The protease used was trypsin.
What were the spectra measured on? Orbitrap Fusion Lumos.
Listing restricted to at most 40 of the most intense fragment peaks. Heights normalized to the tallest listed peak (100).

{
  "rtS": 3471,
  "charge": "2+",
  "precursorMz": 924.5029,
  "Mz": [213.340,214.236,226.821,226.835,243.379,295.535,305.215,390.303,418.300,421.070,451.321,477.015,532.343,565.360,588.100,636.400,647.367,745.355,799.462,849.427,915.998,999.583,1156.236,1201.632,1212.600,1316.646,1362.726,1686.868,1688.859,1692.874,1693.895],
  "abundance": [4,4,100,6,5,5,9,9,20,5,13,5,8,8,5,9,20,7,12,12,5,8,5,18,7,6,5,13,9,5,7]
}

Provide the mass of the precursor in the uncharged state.
Applying (m/z − 1.00728) × 2 yields 1846.991 Da.

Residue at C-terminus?
K, lysine.

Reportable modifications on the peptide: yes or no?
Yes. What should be reported: a TMTpro tag on the N-terminus, deamidation on N3 and a TMTpro tag on K11.

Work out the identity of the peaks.
451.321 = y1 +K[+304.2071] | 565.360 = y2 +N | 636.400 = y3 +A | 799.462 = y4 +Y | 999.583 = y6 +SL | 1201.632 = y8 +SD | 1316.646 = y9 +N[+0.9840] | 418.300 = b1 +[+304.2071]-I | 532.343 = b2 +N | 647.367 = b3 +N[+0.9840] | 849.427 = b5 +SD | 1212.600 = b8 +SLY | 390.303 = a1 | 915.998 = p-NH3++ | 305.215 = cleaved tag

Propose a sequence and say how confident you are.
1. [+304.2071]-INN[+0.9840]SDSLYANK[+304.2071] [99%]